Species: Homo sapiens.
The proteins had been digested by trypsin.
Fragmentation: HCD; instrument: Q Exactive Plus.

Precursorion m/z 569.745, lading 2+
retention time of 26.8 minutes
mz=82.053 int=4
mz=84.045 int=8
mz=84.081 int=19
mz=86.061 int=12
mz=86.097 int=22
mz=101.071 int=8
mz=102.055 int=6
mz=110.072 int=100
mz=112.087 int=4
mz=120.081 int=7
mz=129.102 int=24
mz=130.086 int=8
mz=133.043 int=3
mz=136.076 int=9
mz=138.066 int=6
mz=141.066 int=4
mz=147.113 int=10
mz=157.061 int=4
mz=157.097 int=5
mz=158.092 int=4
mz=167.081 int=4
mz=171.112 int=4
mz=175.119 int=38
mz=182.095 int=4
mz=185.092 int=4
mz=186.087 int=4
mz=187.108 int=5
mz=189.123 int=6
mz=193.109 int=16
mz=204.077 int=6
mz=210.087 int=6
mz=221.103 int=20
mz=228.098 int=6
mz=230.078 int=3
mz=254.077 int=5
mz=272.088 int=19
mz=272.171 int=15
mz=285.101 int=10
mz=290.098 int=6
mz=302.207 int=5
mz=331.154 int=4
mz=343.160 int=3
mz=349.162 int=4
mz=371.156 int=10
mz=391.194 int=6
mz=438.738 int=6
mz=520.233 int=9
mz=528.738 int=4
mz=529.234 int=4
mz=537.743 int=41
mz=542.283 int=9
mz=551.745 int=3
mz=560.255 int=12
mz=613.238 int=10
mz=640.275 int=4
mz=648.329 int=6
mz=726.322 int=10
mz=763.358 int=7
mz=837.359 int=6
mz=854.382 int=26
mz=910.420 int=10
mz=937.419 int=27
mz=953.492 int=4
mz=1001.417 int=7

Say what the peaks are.
175.12 (y1+), 613.24 (y4+), 726.32 (y5+), 854.38 (y6+), 1001.42 (y7+), 285.10 (b2+), 158.09 (y1-NH3+), 837.36 (y6-NH3+), 937.42 (y7-CH4SO+), 221.10 (b2-CH4SO+), 349.16 (b3-CH4SO+), 537.74 (p-CH4SO++), 84.05 (immonium Q-NH3), 86.10 (immonium L/I), 101.07 (immonium Q), 110.07 (immonium H), 112.09 (immonium R-NH3), 133.04 (immonium C(cam)), 136.08 (immonium Y)

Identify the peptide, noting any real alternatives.
1. HM(ox)QLYC(cam)DR - high, 99%

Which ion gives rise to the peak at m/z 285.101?
At m/z 285.101 the ion is b2+, which denotes the first 2 residues (HM), charge 1+.

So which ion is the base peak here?
m/z: 110.072 | Ion: immonium H | Description: the immonium ion of histidine

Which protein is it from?
DNA replication licensing factor MCM5 (MCM5, P33992), residues 244 to 251.

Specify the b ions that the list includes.
b2.